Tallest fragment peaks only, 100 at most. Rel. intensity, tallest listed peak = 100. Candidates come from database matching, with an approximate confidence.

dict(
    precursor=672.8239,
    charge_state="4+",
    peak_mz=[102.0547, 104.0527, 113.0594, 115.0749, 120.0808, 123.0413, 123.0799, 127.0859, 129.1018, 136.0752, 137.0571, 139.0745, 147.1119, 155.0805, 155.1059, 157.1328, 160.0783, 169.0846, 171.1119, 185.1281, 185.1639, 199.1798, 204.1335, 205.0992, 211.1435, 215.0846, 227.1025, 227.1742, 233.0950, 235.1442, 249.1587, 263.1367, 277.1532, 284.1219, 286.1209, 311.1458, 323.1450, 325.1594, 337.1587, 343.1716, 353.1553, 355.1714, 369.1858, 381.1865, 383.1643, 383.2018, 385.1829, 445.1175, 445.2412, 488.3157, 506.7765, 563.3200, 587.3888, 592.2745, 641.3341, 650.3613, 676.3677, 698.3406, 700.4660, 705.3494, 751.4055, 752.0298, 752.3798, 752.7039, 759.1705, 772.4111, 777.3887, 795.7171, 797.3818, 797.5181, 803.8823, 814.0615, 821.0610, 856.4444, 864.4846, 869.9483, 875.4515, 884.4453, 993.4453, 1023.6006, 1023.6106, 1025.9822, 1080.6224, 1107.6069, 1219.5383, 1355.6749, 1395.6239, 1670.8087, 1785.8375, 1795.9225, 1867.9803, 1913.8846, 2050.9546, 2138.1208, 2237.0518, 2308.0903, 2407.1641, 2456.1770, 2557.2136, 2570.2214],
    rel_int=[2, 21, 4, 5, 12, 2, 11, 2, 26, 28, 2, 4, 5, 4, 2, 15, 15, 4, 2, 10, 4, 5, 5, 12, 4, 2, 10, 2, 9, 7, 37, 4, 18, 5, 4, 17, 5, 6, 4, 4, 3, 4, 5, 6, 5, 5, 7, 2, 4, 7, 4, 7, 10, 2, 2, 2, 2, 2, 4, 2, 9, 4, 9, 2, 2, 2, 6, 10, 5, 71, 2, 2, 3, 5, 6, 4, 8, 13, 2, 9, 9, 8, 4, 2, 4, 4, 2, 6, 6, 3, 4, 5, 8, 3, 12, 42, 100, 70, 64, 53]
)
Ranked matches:
1. MTAMDNASKNASDMIDKLTLTFNR: strong, 90%
Calculated mass: 2687.2717 Da
Explained intensity: 25%
Bonds covered: 11 of 23
Observed mass: 2687.266 Da
Order taken from the database: D5-K9, N10-A11, S12-D13, M14-I15, D16-K17, L20-R24
Labelled peaks: y5 650.3613, y6 751.4055, y7 864.4846, y9 1107.6069, y11²⁺ 676.3677, y13²⁺ 777.3887, y15²⁺ 869.9483, y20³⁺ 752.0298, y21³⁺ 795.7171, y22 2456.1770, y23 2557.2136, b2 233.0950, y20-NH3 2237.0518, b2-H2O 215.0846, b3-H2O 286.1209, a2 205.0992, immonium M 104.0527, immonium F 120.0808

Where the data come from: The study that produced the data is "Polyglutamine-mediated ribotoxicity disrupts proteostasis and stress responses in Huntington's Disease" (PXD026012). The study covers Homo sapiens and Mus musculus. Conditions of this sample: method: HCD, Orbitrap MS/MS peak list (MaxQuant). Enzyme: trypsin. The peak lists were processed by MaxQuant, which moves fragments of known charge to their 1+ m/z.